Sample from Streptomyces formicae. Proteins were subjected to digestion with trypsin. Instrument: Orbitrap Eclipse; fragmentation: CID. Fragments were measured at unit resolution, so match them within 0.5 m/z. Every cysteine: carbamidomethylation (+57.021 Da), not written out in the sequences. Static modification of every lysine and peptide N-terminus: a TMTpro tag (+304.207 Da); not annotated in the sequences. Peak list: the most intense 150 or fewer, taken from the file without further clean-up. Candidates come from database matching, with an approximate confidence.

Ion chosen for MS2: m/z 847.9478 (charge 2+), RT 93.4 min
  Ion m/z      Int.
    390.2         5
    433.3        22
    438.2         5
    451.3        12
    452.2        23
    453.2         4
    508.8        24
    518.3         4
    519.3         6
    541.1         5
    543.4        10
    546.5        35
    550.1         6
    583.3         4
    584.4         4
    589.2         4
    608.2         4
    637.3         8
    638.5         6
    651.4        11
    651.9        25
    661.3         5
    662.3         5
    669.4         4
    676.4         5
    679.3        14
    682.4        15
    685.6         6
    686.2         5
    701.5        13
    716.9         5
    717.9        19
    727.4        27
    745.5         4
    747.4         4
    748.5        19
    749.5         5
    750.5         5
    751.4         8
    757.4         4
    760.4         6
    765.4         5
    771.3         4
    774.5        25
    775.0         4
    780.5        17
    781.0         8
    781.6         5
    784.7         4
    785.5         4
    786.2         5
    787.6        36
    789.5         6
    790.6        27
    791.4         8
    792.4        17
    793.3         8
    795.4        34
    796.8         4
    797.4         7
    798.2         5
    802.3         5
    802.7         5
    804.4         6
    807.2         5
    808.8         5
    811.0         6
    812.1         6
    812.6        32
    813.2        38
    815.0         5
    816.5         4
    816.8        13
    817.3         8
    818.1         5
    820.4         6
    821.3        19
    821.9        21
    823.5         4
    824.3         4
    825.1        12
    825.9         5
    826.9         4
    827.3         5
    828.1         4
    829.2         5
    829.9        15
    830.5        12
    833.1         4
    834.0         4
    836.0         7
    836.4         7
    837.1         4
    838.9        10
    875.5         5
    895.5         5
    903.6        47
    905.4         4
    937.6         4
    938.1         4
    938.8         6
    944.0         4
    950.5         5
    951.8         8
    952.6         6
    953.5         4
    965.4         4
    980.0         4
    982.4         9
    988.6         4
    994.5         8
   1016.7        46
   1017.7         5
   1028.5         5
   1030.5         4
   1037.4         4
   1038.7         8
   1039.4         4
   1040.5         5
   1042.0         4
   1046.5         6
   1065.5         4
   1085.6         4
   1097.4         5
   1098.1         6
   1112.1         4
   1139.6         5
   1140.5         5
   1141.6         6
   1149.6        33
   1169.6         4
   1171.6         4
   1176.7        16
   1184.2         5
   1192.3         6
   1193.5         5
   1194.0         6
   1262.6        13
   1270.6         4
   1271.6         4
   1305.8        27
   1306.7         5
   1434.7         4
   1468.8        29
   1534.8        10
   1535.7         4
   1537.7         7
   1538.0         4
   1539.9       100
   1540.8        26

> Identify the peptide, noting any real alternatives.
QLPFILCEYAH [99%]

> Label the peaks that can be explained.
y3 = 390.2, y4 = 519.3, y5 = 679.3, y6 = 792.4, y7 = 905.4, y9 = 1149.6, y10 = 1262.6, b1 = 433.3, b2 = 546.5, b4 = 790.6, b5 = 903.6, b6 = 1016.7, b7 = 1176.7, b8 = 1305.8, b9 = 1468.8, b10 = 1539.9, y5-H2O = 661.3, parent-H2O(2+) = 838.9, b4 M+1 = 791.4, y6 M+1 = 793.3, b6 M+1 = 1017.7, b8 M+1 = 1306.7, b10 M+1 = 1540.8

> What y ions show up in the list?
y3, y4, y5, y6, y7, y9 and y10.

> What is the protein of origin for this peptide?
Beta-galactosidase (KY5_6360c, A0A291QIJ0), residues 482 to 492.

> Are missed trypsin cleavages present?
No, none.

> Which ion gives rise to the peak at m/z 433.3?
That peak, m/z 433.3, is b1: the first residue (Q), charge 1+.